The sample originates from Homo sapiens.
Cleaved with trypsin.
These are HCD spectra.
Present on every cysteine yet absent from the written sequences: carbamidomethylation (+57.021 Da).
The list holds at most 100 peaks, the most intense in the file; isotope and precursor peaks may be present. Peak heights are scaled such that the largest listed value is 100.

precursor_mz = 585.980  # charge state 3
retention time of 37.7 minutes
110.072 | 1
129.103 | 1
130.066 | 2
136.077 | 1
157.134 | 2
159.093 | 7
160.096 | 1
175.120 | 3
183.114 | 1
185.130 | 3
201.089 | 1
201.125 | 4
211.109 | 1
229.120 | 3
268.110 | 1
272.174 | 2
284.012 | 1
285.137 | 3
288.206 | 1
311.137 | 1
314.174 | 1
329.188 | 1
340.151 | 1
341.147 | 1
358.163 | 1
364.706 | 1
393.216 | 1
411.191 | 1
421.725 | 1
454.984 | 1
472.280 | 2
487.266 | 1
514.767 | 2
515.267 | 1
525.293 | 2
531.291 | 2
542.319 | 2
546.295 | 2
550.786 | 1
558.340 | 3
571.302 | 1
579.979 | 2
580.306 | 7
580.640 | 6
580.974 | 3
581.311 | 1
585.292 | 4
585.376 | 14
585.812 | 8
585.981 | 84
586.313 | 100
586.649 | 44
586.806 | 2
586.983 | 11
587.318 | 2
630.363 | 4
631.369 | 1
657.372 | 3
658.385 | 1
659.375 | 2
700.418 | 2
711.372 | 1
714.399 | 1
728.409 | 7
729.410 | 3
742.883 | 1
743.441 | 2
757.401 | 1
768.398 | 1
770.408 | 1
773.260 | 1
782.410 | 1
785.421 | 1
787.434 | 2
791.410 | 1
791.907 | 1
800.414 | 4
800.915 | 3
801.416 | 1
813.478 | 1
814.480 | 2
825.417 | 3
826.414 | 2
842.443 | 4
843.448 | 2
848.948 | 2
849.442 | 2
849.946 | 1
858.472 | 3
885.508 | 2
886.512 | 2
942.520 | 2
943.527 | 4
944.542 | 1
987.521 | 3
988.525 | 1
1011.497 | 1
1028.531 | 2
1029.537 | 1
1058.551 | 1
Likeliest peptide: RSAATVAAWGGWGGRPR, 99%
Backbone bonds with an ion: 10 of 16
Protein: Short transient receptor potential channel 4-associated protein (TRPC4AP, Q8TEL6)
Protein's organism: Homo sapiens
Precursor neutral mass: 1754.918 Da
Residues the ladder does not order: S2-T5, V6-A7, G13-R15
What each peak is: immonium W 159.093, immonium W iso1 160.096, y1 175.120, int(TV-H2O) 183.114, int(TV) 201.125, y2 272.174, b7^2 329.188, b8^2 364.706, y7^2 393.216, y8^2 421.725, b5 487.266, b11^2 514.767, b11^2 iso1 515.267, y5-NH3 525.293, y5 542.319, parent-H2O^3 579.979, parent-NH3^3 580.306, parent-NH3^3 iso1 580.640, parent-NH3^3 iso2 580.974, parent-NH3^3 iso3 581.311, parent^3 585.981, parent^3 iso1 586.313, parent^3 iso2 586.649, parent^3 iso3 586.983, b7 657.372, a8 700.418, b8 728.409, b8 iso1 729.410, b15^2 742.883, y7-NH3 768.398, b16-H2O^2 782.410, y7 785.421, b16^2 791.410, b16^2 iso1 791.907, y16^2 800.414, y16^2 iso1 800.915, y16^2 iso2 801.416, y8-NH3 825.417, y8-NH3 iso1 826.414, y8 842.443, y8 iso1 843.448, b11-NH3 1011.497, b11 1028.531, b11 iso1 1029.537